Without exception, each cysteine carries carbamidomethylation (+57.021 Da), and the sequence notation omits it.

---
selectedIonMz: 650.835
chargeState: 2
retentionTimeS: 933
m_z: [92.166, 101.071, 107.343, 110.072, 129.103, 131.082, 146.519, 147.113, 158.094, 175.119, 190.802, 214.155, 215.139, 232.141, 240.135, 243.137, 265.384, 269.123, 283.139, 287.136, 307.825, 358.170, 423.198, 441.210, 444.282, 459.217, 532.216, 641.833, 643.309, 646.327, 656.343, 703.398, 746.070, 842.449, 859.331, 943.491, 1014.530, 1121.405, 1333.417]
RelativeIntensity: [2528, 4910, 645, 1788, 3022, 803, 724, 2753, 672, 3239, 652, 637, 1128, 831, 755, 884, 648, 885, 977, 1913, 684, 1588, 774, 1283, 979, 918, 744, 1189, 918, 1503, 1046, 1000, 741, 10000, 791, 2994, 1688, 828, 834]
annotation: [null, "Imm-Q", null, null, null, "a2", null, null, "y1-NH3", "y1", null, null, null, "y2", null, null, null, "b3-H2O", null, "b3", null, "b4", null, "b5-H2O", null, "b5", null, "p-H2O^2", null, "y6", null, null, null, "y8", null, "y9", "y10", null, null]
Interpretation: ASQATPVTQGQGR (0.99)
Chemical formula: C52H89N19O20 | Calculated monoisotopic mass: 1299.6531 Da | Cleavages seen: 6 of 12 | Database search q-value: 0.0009 | Protein: Synapsin-1 (Syn1, O88935) | Precursor neutral mass: 1299.655 Da

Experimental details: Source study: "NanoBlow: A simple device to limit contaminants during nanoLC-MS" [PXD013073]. Taxon: Mus musculus. Sample conditions: material: brain tryptic digest; dose: 100 ng peptide injected. The digesting enzyme was trypsin. MS instrument: Q Exactive | fragmentation: HCD.